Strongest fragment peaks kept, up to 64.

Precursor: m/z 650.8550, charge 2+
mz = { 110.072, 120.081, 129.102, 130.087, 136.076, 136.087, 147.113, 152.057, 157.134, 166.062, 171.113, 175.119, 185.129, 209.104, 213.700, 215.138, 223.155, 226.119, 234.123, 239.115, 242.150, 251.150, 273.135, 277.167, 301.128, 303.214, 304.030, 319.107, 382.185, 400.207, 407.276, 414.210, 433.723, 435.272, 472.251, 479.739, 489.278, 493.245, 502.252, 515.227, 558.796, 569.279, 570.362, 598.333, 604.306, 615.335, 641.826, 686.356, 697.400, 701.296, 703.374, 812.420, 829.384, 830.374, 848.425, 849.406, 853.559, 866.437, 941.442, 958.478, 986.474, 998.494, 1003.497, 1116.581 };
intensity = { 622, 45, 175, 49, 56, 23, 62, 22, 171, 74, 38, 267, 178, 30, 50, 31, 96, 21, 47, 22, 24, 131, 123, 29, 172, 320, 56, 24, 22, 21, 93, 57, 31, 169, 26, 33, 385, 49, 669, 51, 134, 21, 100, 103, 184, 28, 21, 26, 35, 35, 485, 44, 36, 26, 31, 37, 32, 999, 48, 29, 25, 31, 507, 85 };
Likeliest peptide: M[+15.9949]GNEGLIPGLRK
Estimated probability: 0.90
Modifications: oxidation on M1 | Precursor error: -1.1 ppm | Explained intensity: 9% | Backbone bonds with an ion: 4 of 11 | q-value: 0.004
Peak identities: 129.102: y1-H2O; 130.087: y1-NH3; 147.113: y1; 303.214: y2; 319.107: b3; 853.559: y8; 998.494: b10

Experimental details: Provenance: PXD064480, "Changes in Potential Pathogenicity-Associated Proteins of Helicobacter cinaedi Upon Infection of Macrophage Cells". The biological material was derived from Helicobacter cinaedi CCUG 18818 = ATCC BAA-847. Sample details: strain: ATCC BAA-847. Digestion of the proteins employed trypsin. The data come from Q Exactive HF.